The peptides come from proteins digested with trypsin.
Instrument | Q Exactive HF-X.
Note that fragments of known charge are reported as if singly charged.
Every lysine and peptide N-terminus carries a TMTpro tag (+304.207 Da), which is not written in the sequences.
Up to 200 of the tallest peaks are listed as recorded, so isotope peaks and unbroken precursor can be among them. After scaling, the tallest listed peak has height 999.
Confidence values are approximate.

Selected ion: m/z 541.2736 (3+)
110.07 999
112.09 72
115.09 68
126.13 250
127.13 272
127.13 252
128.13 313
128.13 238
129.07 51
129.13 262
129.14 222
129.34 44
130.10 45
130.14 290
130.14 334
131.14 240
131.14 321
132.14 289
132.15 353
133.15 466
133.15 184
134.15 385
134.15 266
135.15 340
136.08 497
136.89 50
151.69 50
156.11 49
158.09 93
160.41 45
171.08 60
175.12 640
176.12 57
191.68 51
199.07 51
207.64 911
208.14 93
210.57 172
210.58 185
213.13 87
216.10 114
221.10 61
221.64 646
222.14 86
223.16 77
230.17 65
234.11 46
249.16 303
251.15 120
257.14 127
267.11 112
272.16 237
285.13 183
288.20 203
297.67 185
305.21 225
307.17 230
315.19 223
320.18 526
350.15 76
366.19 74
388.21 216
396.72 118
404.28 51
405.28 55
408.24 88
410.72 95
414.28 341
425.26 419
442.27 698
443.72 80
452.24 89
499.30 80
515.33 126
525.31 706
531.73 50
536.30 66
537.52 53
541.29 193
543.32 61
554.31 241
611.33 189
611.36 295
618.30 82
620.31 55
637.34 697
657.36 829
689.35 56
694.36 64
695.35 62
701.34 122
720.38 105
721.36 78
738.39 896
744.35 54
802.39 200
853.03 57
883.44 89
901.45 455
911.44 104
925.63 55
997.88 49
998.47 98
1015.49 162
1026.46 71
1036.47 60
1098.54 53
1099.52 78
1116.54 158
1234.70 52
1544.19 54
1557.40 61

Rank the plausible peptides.
HTNYTM[Oxidation]EHIR, 99%

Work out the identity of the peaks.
{"110.07": "imm(H)", "112.09": "imm(R-17)", "126.13": "reporter", "127.13": "reporter", "127.13": "reporter", "128.13": "reporter", "128.13": "reporter", "129.13": "reporter", "129.14": "reporter", "130.14": "reporter", "130.14": "reporter", "131.14": "reporter", "131.14": "reporter", "132.14": "reporter", "132.15": "reporter", "133.15": "reporter", "133.15": "reporter", "134.15": "reporter", "134.15": "reporter", "135.15": "reporter", "136.08": "imm(Y)", "158.09": "y(1)-17", "175.12": "y(1)", "176.12": "y(1) isotope", "213.13": "y(3)^2", "216.10": "int TN", "221.64": "b(1)^2", "222.14": "b(1)^2 isotope", "267.11": "int EH", "272.16": "b(2)^2", "288.20": "y(2)", "305.21": "cleaved tag", "320.18": "b(3)-18^2", "408.24": "y(3)-17", "410.72": "b(4)^2", "414.28": "a(1)", "425.26": "y(3)", "442.27": "b(1)", "452.24": "b(5)-18^2", "515.33": "a(2)", "525.31": "b(2)-18", "536.30": "y(4)-18", "543.32": "b(2)", "554.31": "y(4)", "637.34": "y(5)-64", "657.36": "b(3)", "701.34": "y(5)", "738.39": "y(6)-64", "802.39": "y(6)", "901.45": "y(7)-64", "1015.49": "y(8)-64", "1116.54": "y(9)-64"}